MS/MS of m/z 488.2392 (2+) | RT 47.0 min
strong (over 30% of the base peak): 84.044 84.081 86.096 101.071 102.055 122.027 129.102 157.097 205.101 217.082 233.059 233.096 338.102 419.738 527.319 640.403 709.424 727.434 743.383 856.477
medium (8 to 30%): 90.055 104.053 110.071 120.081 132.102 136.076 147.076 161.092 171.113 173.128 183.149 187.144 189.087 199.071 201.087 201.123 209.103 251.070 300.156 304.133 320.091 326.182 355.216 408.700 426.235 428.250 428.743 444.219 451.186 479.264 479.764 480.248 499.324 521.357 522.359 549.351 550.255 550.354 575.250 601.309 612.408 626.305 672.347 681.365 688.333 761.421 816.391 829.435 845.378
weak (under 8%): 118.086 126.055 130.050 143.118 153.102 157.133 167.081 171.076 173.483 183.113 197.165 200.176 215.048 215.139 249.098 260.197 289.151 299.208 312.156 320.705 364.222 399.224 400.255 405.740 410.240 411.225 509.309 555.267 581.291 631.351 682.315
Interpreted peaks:
ion	m/z
y1 +V	118.086
y3 +HA	326.182
y5 +FQ	601.309
y6 +A	672.347
y7 +A	743.383
b2 +TM	233.096
b3 +A	304.133
y2-H2O	171.113
a2	205.101
imm(Q-NH3)	84.044
imm(Q)	101.071
imm(M)	104.053
imm(H)	110.071
imm(F)	120.081
Potential peptides:
  TMAAFQHAV	probable, 90%
PTMs: none; Molecular formula: C43H66N12O12S; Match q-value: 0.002; Protein: Lysophospholipase D GDPD1 (GDPD1, Q8N9F7); Neutral mass: 974.464 Da; Order not fixed by the main ion series: T1-M2, F5-Q6, H7-A8

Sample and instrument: Taxonomy: Homo sapiens. No protease was used to prepare these peptides. Note that the data were acquired on Orbitrap Fusion with HCD fragmentation.